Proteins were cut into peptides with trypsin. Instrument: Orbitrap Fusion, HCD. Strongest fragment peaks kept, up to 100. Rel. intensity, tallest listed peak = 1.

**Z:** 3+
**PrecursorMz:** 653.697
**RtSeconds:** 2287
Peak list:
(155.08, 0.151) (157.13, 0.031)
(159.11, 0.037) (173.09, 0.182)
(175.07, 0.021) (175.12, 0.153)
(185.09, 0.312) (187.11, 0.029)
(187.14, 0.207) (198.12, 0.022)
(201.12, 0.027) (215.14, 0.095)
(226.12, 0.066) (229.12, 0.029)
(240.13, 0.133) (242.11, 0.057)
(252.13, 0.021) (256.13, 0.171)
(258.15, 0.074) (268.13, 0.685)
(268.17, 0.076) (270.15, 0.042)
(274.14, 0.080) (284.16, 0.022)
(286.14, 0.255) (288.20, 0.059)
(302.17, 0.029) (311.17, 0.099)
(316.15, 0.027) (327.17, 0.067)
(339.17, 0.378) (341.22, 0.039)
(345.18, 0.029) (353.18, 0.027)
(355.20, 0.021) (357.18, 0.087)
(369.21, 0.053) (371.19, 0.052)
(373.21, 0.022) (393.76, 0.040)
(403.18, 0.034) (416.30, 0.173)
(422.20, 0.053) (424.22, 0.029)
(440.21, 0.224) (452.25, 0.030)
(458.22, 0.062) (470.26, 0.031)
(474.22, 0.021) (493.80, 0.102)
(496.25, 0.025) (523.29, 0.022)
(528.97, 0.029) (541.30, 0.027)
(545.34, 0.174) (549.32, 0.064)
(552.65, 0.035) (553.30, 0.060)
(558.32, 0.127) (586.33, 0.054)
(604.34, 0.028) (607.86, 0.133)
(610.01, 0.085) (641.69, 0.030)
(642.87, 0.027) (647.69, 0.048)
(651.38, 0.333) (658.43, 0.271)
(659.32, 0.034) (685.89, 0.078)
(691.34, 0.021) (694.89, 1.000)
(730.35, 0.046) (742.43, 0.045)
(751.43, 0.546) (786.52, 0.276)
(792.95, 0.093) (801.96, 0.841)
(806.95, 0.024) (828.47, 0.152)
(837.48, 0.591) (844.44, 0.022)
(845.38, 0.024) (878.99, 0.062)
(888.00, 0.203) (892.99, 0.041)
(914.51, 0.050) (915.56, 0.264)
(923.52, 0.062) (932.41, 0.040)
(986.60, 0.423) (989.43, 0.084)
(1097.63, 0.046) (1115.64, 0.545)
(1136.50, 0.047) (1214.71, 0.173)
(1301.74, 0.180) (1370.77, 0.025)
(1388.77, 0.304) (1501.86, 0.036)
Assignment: [Acetyl]-AATATLSSVEAEKLEKLR
Match confidence: 99%
Modified residues: acetylation on the N-terminus | Bonds covered: 17 of 17 | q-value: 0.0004 | Protein's organism: Beta vulgaris | Stretches of unproven order: none
Labelled peaks: 155.08 int AT-18 | 159.11 int SV-28 | 173.09 int AT | 175.07 int SS | 175.12 y1 | 185.09 b2 | 187.11 int SV | 187.14 int TL-28 | 201.12 int LS | 215.14 int TL | 229.12 int VE | 256.13 int TAT-18 | 258.15 a3 | 268.13 b3-18 | 274.14 int TAT | 284.16 int TLS-18 | 286.14 b3 | 288.20 y2 | 302.17 int TLS | 316.15 int SVE | 339.17 b4-18 | 345.18 int ATAT | 357.18 b4 | 373.21 int ATLS | 393.76 y6^2+ | 403.18 int SSVE | 416.30 y3 | 440.21 b5-18 | 458.22 b5 | 493.80 y8^2+ | 545.34 y4 | 549.32 y9-18^2+ | 553.30 b6-18 | 558.32 y9^2+ | 607.86 y10^2+ | 647.69 parent-18^3+ | 651.38 y11^2+ | 658.43 y5 | 685.89 y12-18^2+ | 694.89 y12^2+ | 742.43 y13-18^2+ | 751.43 y13^2+ | 786.52 y6 | 792.95 y14-18^2+ | 801.96 y14^2+ | 828.47 y15-18^2+ | 837.48 y15^2+ | 844.44 b9 | 878.99 y16-18^2+ | 888.00 y16^2+ | 892.99 b17^2+ | 914.51 y17-18^2+ | 915.56 y7 | 923.52 y17^2+ | 986.60 y8 | 1097.63 y9-18 | 1115.64 y9 | 1214.71 y10 | 1301.74 y11 | 1370.77 y12-18 | 1388.77 y12 | 1501.86 y13